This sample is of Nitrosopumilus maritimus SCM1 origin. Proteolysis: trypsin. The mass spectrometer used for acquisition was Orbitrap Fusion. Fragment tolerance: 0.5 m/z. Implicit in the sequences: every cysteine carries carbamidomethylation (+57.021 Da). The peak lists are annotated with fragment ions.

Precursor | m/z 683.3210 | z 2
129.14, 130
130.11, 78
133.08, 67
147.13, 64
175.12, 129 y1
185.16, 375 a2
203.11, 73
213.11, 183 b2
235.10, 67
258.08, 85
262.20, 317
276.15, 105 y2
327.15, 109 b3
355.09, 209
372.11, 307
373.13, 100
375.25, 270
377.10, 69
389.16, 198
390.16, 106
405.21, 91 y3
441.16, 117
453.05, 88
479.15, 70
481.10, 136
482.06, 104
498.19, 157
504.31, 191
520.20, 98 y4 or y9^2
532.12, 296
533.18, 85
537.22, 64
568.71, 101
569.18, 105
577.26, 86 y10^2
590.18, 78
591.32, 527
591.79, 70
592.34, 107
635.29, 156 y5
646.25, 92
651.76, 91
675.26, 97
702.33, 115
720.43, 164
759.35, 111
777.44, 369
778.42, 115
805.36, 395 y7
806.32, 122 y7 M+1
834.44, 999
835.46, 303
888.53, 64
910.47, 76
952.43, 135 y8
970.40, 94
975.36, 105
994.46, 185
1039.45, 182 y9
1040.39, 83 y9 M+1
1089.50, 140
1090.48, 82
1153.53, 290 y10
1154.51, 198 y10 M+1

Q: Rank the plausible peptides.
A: LVNSM[+15.9949]GIDDETR
Certainty: firm
Lower-ranked matches: nothing close

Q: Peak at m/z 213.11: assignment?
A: At m/z 213.11 the ion is b2, which denotes the first 2 residues (LV), charge 1+.

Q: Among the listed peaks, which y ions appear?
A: y1, y2, y3, y5, y7, y8, y9 and y10.

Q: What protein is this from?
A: Rhodanese domain protein (Nmar_0680, A9A487), residues 62 to 73.